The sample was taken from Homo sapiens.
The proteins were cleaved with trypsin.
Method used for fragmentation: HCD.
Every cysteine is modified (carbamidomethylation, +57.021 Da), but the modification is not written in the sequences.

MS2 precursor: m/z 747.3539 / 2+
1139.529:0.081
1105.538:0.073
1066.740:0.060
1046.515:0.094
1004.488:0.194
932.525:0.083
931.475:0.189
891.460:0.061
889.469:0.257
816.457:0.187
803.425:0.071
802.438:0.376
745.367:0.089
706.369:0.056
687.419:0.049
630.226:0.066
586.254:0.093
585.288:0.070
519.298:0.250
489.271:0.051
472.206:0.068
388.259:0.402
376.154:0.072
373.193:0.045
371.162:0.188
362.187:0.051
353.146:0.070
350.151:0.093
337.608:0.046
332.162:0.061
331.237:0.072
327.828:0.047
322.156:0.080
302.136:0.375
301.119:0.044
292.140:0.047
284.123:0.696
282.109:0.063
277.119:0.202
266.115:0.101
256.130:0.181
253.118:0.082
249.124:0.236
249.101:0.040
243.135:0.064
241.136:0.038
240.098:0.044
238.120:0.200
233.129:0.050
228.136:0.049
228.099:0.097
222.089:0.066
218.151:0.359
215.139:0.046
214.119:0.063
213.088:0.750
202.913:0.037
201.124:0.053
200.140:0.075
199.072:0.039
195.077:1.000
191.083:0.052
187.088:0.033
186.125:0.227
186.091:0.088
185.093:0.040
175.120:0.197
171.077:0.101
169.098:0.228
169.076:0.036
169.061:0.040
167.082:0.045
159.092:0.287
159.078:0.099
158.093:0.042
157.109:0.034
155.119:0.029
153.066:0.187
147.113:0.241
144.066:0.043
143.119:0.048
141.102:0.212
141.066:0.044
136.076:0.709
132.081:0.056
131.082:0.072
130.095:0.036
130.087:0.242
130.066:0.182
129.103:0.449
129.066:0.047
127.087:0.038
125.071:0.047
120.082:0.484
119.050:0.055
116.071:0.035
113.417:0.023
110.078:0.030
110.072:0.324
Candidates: {"(ac)-TSASTDSPWMGLAK": "high, 99%"}
Modified residues: acetylation on the N-terminus; Molecular formula: C64H100N16O23S; Bonds covered: 11 of 13; Observed mass: 1492.693 Da; Stretches of unproven order: S2-A3, P8-W9
Peak assignments:
y1 147.113
y2 218.151
y3 331.237
y4 388.259
y5 519.298
y7 802.438
y8 889.469
y9 1004.488
y10 1105.538
b1 144.066
b3 302.136
y1-H2O 129.103
y1-NH3 130.087
y2-H2O 200.140
y2-NH3 201.124
b2-H2O 213.088
b3-H2O 284.123
b4-H2O 371.162
b5-H2O 472.206
a1 116.071
MGLA internal 373.193
PWMGL internal 585.288
imm. W 159.092